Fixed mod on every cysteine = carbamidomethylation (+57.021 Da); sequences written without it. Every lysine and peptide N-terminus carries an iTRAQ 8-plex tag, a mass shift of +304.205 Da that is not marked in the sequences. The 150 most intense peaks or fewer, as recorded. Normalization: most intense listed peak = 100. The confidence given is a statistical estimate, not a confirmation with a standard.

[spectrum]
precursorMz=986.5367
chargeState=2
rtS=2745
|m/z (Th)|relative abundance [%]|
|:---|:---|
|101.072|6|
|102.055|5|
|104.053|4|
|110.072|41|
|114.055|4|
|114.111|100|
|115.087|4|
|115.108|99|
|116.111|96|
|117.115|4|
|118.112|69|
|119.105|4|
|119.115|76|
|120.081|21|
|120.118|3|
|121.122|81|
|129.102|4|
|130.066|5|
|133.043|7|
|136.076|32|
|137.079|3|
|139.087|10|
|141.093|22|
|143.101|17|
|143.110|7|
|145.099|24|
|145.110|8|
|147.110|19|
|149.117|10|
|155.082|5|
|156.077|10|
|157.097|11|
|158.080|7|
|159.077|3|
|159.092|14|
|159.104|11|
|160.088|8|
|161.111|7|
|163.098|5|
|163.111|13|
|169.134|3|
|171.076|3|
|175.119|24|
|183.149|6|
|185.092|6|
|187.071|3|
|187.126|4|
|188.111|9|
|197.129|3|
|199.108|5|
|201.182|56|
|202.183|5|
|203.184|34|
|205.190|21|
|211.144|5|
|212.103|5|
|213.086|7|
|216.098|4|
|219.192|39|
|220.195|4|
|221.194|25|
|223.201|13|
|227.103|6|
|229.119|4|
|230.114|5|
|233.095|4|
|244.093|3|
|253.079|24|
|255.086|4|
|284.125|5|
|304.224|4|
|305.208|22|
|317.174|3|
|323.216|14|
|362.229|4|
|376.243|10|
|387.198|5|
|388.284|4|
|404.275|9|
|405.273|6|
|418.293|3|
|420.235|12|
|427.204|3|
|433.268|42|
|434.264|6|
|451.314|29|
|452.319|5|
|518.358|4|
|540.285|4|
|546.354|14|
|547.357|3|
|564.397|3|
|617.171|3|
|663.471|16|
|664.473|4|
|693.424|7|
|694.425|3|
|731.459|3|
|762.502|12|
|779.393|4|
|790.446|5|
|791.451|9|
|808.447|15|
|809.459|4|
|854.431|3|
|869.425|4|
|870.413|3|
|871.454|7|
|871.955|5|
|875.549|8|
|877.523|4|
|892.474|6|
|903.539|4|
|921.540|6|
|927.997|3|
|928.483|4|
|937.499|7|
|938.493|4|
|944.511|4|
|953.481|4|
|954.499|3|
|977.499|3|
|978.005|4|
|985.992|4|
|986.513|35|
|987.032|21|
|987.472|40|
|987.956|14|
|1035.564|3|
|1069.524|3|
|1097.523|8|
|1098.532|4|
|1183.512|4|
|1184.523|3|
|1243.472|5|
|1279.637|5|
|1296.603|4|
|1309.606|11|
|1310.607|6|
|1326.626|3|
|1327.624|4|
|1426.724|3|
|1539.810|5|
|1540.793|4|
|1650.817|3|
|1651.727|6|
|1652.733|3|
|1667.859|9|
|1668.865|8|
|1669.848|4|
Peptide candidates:
1. QLFDECPDKLV [firm, 99%]
Mods: only the fixed ones
Chemical formula: C74[13C]14H142N20[15N]2O26S
Calculated monoisotopic mass: 1971.0597 Da
Error: -0.4 ppm
Matched intensity: 41%
Backbone bonds with an ion: 9 of 10
Protein: 26S proteasome non-ATPase regulatory subunit 2 (C7M84_001761, A0A3R7N7T1)
Location: 265-275
Protein's organism: Penaeus vannamei
Measured neutral mass: 1971.059 Da
What each peak is:
663.471 y_3+
875.549 y_5+
1035.564 y_6+
1279.637 y_8+
1426.724 y_9+
1539.810 y_10+
433.268 b_1+
546.354 b_2+
693.424 b_3+
808.447 b_4+
937.499 b_5+
1097.523 b_6+
1309.606 b_8+
871.454 b_9++
927.997 b_10++
790.446 b_4-H2O+
405.273 a_1+
518.358 a_2+
1069.524 a_6+
101.072 imm Q
102.055 imm E
133.043 imm C(cam)
114.111 reporter ion
115.108 reporter ion
116.111 reporter ion
117.115 reporter ion
118.112 reporter ion
119.105 reporter ion
119.115 reporter ion
120.118 reporter ion
121.122 reporter ion
547.357 b_2+ isotope
664.473 y_3+ isotope
694.425 b_3+ isotope
871.955 b_9++ isotope
1098.532 b_6+ isotope
1310.607 b_8+ isotope

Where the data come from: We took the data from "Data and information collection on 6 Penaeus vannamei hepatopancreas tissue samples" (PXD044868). Species of origin: Penaeus vannamei. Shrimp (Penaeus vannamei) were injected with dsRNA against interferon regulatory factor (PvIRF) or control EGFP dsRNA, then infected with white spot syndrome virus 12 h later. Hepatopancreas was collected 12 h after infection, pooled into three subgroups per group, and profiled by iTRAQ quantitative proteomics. Recorded for this sample: material: hepatopancreas; treatment: white spot syndrome virus infection; time: 12 h post infection. Protease used: trypsin. For these measurements the instrument was Q Exactive HF.